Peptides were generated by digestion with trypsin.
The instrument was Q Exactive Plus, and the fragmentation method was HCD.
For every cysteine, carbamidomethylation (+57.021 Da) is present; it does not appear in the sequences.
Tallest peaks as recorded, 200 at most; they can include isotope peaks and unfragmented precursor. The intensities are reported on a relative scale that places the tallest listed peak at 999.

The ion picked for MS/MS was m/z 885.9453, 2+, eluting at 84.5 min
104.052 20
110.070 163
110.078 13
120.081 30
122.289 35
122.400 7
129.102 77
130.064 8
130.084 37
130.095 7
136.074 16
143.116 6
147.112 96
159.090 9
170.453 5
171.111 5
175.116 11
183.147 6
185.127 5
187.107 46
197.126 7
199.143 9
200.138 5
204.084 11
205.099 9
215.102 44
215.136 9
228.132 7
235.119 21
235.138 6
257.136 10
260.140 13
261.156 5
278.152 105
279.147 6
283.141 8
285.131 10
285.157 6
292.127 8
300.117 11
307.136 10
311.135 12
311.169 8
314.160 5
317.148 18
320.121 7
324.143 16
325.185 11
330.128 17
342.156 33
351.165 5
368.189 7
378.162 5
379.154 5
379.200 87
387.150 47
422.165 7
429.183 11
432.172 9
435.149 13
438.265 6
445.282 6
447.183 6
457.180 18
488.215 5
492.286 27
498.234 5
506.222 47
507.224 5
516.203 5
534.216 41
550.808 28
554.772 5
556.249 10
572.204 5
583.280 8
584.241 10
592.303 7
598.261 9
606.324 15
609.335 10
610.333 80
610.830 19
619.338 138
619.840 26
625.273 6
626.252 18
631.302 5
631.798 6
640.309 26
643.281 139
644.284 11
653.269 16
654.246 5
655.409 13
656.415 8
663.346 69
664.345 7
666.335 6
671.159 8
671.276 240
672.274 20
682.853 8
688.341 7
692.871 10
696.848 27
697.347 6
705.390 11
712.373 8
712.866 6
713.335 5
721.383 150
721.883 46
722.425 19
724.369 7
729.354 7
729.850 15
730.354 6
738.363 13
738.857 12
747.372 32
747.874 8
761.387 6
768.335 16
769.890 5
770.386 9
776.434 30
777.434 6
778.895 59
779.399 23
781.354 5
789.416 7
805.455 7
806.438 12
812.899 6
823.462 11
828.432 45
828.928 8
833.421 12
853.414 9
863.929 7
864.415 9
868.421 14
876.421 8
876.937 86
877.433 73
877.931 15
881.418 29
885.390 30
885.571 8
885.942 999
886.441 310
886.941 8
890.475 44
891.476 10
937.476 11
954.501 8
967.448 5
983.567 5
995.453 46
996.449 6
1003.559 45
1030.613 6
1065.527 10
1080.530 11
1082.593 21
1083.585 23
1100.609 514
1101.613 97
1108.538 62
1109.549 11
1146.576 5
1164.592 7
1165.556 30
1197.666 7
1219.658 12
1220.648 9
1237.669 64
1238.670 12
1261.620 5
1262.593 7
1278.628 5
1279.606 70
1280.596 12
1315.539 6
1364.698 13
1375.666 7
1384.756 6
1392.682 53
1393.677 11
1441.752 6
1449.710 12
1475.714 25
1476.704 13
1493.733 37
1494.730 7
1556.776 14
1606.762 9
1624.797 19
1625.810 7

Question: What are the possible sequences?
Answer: DVDGFHPLNIGNLTMK 99%

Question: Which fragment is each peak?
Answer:
885.942  prec(2+)
1100.609  y10
886.441  prec(2+) iso1
671.276  b6
110.070  H immonium
721.383  y13(2+)
643.281  a6
619.338  y11(2+)
278.152  y2
1101.613  y10 iso1
147.112  y1
379.200  y3
876.937  prec-H2O(2+)
610.333  y11-H2O(2+)
129.102  y1-H2O
877.433  prec-H2O(2+) iso1
1279.606  b12
663.346  y6
1237.669  y11
1108.538  b10
778.895  y14(2+)
1392.682  b13
506.222  a5
387.150  b4
721.883  y13(2+) iso1
995.453  b9
187.107  a2
1003.559  y9
828.432  y15(2+)
215.102  b2
890.475  y8
534.216  b5
1493.733  b14
130.084  y1-NH3
342.156  int. GFH
747.372  b14(2+)
1165.556  b11
776.434  y7
120.081  F immonium
881.418  b8
550.808  y10(2+)
696.848  b13(2+)
492.286  y4
640.309  b12(2+)
619.840  y11(2+) iso1
1475.714  b14-H2O
779.399  y14(2+) iso1
1083.585  y10-NH3
1082.593  y10-H2O
235.119  int. HP
104.052  M immonium
672.274  b6 iso1
610.830  y11-H2O(2+) iso1
457.180  int. DGFH
330.128  b3
653.269  b6-H2O
768.335  b7
877.931  prec-H2O(2+) iso2
606.324  y5
1556.776  y14
738.363  b14-H2O(2+)
260.140  y2-H2O
1364.698  a13
1238.670  y11 iso1
1219.658  y11-H2O
1393.677  b13 iso1
644.284  a6 iso1
325.185  int. PLN
1109.549  b10 iso1
609.335  int. PLNIGN
285.131  int. FH
891.476  y8 iso1
692.871  y12(2+)
1606.762  b15-H2O
853.414  a8
770.386  y14-NH3(2+)
215.136  int. LT
828.928  y15(2+) iso1
583.280  b11(2+)
712.373  y13-H2O(2+)
747.874  b14(2+) iso1
886.941  prec(2+) iso2
1494.730  b14 iso1
197.126  int. LT-H2O
228.132  int. LN
320.121  int. DGF
664.345  y6 iso1
1375.666  b13-NH3
285.157  int. NIG
143.116  int. IG-CO
777.434  y7 iso1
996.449  b9 iso1
631.798  b12-NH3(2+)
1441.752  y13
712.866  y13-NH3(2+)
697.347  b13(2+) iso1
554.772  b10(2+)
507.224  a5 iso1
769.890  y14-H2O(2+)
516.203  b5-H2O
631.302  b12-H2O(2+)
171.111  int. IG
200.138  int. LN-CO
498.234  b9(2+)

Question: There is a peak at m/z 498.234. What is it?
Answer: The ion b9(2+) accounts for m/z 498.234: the first 9 residues (DVDGFHPLN), charge 2+.

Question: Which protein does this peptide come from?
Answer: Uncharacterized protein (AXG93_673s1540, A0A176WIM3), residues 123 to 138.

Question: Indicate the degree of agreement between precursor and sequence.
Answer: Against the calculated m/z of 885.9458, the error is -0.6 ppm.

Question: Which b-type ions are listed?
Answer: b2, b3, b4, b5, b6, b7, b8, b9, b10, b11, b12, b13 and b14.